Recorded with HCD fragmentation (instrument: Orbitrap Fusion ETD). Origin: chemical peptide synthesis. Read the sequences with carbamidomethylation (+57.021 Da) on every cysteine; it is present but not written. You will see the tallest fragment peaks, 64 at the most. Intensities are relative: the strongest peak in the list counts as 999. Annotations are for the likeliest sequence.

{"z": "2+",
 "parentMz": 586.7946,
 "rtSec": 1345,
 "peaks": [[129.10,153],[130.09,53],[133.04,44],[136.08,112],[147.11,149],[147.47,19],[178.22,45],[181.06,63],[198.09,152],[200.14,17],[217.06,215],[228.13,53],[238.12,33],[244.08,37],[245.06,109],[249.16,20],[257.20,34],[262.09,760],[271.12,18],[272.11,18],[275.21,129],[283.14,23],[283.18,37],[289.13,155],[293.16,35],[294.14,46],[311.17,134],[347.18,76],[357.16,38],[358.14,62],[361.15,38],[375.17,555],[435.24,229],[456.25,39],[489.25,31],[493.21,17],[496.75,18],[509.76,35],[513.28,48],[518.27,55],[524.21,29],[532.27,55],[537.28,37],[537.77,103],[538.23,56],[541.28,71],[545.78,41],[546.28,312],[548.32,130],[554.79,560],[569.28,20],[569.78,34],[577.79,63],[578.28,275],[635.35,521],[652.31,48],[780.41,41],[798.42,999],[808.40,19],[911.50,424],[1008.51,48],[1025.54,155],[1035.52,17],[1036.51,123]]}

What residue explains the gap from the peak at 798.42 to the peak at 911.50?
Measured gap 113.08 versus residue mass 113.08: a match to leucine or isoleucine (L/I).

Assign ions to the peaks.
147.11 is y1, 275.21 is y2, 435.24 is y3, 548.32 is y4, 635.35 is y5, 798.42 is y6, 911.50 is y7, 456.25 is y7²⁺, 1025.54 is y8, 513.28 is y8²⁺, 262.09 is b2, 375.17 is b3, 129.10 is y1-H2O, 130.09 is y1-NH3, 257.20 is y2-H2O, 780.41 is y6-H2O, 1008.51 is y8-NH3, 198.09 is b2-CH4SO, 244.08 is b2-H2O, 245.06 is b2-NH3, 311.17 is b3-CH4SO, 357.16 is b3-H2O, 358.14 is b3-NH3, 347.18 is a3, 554.79 is prec-CH4SO²⁺, 577.79 is prec-H2O²⁺, 578.28 is prec-NH3²⁺, 200.14 is int NL-CO, 228.13 is int NL, 289.13 is int CK, 361.15 is int SLC, 489.25 is int SLCK, 524.21 is int YSLC, 133.04 is imm C(cam), 136.08 is imm Y

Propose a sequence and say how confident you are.
M[Oxidation]NLYSLCKK (prob. 0.99)

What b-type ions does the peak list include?
b2 and b3.

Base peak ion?
Peak m/z 798.42 -> y6: the last 6 residues (YSLCKK), charge 1+.

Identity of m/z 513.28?
The signal at m/z 513.28 corresponds to y8²⁺, namely the last 8 residues (NLYSLCKK), charge 2+.

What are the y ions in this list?
y1, y2, y3, y4, y5, y6, y7 and y8.